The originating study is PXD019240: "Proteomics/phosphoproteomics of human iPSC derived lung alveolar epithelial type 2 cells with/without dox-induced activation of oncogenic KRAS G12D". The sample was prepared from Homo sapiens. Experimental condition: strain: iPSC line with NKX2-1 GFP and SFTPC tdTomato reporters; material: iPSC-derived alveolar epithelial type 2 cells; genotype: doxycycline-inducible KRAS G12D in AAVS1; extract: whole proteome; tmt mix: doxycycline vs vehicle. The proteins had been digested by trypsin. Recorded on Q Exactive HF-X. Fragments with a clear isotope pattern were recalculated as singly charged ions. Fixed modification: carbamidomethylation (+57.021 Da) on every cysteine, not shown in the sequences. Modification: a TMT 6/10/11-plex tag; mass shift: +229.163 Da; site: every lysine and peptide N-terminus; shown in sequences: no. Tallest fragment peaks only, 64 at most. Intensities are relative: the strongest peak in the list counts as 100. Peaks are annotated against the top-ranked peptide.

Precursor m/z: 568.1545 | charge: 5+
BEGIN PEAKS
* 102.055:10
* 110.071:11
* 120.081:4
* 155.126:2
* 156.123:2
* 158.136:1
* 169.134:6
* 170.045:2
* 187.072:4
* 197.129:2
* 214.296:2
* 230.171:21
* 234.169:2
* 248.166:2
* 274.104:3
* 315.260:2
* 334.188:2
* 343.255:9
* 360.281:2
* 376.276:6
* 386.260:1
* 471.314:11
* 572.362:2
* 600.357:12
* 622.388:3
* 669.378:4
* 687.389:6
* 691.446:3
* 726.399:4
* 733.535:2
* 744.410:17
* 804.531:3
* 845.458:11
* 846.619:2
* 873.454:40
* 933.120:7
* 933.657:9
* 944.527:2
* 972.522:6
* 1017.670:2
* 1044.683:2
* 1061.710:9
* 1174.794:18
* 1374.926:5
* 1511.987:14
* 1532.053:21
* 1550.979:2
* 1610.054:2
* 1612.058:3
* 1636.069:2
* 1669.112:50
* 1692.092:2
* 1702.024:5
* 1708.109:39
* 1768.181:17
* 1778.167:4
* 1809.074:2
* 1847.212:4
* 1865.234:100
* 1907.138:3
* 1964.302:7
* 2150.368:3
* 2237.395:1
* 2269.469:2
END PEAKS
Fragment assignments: 376.276 = y1, 733.535 = y2, 846.619 = y3, 933.657 = y4, 1061.710 = y5, 1174.794 = y6, 1532.053 = y7, 1669.112 = y8, 1768.181 = y9, 1865.234 = y10, 933.120 = y10²⁺, 1964.302 = y11, 2150.368 = y13, 2237.395 = y14, 343.255 = b1, 471.314 = b2, 600.357 = b3, 687.389 = b4, 744.410 = b5, 873.454 = b6, 972.522 = b7, 1044.683 = y5-NH3, 1847.212 = y10-H2O, 669.378 = b4-H2O, 726.399 = b5-H2O, 315.260 = a1, 572.362 = a3, 845.458 = a6, 944.527 = a7, 169.134 = internal-VP-CO, 187.072 = internal-GE, 197.129 = internal-VP, 274.104 = internal-ESG, 334.188 = internal-PVH, 691.446 = internal-PVHK, 804.531 = internal-PVHKL, 102.055 = imm. E, 110.071 = imm. H, 230.171 = intact tag
ID: LQESGEVPVHKLQSLKK
Probability: 99%
Elemental formula: C117[13C]16H226N28[15N]4O34; Explained intensity: 80%; Cleavages seen: 16 of 16; Protein: Protein lin-7 homolog A (LIN7A, O14910); Location: 39-55; Species: Homo sapiens